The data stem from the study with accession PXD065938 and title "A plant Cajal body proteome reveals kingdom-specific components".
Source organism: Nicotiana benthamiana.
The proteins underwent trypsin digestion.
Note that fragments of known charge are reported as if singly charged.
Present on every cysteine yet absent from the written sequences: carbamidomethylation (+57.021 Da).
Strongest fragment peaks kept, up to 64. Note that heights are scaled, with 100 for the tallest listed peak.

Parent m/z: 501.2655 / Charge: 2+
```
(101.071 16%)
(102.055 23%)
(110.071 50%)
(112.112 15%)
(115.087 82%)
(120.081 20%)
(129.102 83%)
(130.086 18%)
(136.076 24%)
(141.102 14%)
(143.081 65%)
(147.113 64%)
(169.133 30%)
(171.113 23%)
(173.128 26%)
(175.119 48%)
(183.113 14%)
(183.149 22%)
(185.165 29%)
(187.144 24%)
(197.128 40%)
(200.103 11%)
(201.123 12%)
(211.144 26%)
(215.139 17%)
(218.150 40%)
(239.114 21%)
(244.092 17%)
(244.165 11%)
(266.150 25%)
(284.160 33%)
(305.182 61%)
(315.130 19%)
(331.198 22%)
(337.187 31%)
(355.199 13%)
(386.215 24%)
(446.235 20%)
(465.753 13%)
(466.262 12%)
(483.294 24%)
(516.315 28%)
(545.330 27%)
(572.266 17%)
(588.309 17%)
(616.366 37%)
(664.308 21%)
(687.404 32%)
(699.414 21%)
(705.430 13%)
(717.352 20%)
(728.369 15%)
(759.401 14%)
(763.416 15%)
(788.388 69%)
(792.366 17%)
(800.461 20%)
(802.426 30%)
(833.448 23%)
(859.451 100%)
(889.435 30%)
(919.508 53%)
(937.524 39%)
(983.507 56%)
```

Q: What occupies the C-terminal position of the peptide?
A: It is lysine (K).

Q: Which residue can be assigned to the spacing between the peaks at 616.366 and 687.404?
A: Here the gap is 71.038, a match for alanine (A) with its residue mass of 71.037.

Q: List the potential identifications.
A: AAGDAAAEVVK (0.99)

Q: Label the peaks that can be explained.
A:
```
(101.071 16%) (?)
(102.055 23%) (immonium E)
(110.071 50%) (?)
(112.112 15%) (?)
(115.087 82%) (a2)
(120.081 20%) (?)
(129.102 83%) (y1-H2O)
(130.086 18%) (y1-NH3)
(136.076 24%) (?)
(141.102 14%) (?)
(143.081 65%) (b2)
(147.113 64%) (y1)
(169.133 30%) (?)
(171.113 23%) (?)
(173.128 26%) (?)
(175.119 48%) (?)
(183.113 14%) (?)
(183.149 22%) (?)
(185.165 29%) (?)
(187.144 24%) (?)
(197.128 40%) (?)
(200.103 11%) (b3)
(201.123 12%) (?)
(211.144 26%) (?)
(215.139 17%) (?)
(218.150 40%) (?)
(239.114 21%) (?)
(244.092 17%) (internal AGD)
(244.165 11%) (?)
(266.150 25%) (?)
(284.160 33%) (?)
(305.182 61%) (?)
(315.130 19%) (b4)
(331.198 22%) (?)
(337.187 31%) (?)
(355.199 13%) (?)
(386.215 24%) (?)
(446.235 20%) (?)
(465.753 13%) (y10 2+)
(466.262 12%) (?)
(483.294 24%) (?)
(516.315 28%) (?)
(545.330 27%) (y5)
(572.266 17%) (?)
(588.309 17%) (?)
(616.366 37%) (y6)
(664.308 21%) (?)
(687.404 32%) (y7)
(699.414 21%) (?)
(705.430 13%) (?)
(717.352 20%) (?)
(728.369 15%) (?)
(759.401 14%) (?)
(763.416 15%) (?)
(788.388 69%) (?)
(792.366 17%) (?)
(800.461 20%) (?)
(802.426 30%) (y8)
(833.448 23%) (?)
(859.451 100%) (y9)
(889.435 30%) (?)
(919.508 53%) (?)
(937.524 39%) (?)
(983.507 56%) (?)
```

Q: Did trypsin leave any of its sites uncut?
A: None.

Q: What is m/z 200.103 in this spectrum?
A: Peak at m/z 200.103, assigned b3: the first 3 residues (AAG), charge 1+.

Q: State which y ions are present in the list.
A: y1, y5, y6, y7, y8, y9 and y10.